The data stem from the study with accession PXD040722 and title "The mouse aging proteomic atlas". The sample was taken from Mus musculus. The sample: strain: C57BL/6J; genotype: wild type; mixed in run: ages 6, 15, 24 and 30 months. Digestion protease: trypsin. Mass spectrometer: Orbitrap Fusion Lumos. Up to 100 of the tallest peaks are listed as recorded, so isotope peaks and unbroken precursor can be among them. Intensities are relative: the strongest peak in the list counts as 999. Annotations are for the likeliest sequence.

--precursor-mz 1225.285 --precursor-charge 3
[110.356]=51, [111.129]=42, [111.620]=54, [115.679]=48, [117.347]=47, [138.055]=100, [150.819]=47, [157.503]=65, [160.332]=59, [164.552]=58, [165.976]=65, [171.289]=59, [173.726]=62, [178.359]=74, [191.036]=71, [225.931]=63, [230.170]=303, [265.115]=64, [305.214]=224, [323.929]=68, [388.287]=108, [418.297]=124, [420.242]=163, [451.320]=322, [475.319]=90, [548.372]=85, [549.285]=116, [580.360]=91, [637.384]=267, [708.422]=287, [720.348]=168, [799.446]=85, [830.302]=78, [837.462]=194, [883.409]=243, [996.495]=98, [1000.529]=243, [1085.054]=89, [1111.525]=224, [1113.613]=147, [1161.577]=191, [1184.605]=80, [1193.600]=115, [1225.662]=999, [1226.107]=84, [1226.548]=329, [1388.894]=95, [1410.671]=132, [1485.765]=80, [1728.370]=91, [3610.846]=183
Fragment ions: 451.320 [y1]; 708.422 [y4]; 637.384 [y3]; 1000.529 [y6]; 883.409 [b5]; 305.214 [cleaved tag]; 1111.525 [b7]; 837.462 [y5]; 720.348 [b4]; 420.242 [b1]; 1113.613 [y7]; 1410.671 [b10]; 549.285 [b2]; 996.495 [b6]; 580.360 [y2]
ID: (tmtpro)-DEGNYLDDALM(ox)K(tmtpro)QDAQELYEAGEK(tmtpro)
How sure: very high, 99%
Modifications: a TMTpro tag on the N-terminus, oxidation on M11, a TMTpro tag on K12 and a TMTpro tag on K24; Elemental formula: C140[13C]21H252N32[15N]6O56S; Theoretical neutral mass: 3672.8287 Da; Backbone bonds with an ion: 14 of 23; Protein: Annexin A4 (Anxa4, P97429); Position in protein: 161-184; Measured neutral mass: 3672.833 Da; Order taken from the database: G3-N4, D8-L10, M11-E17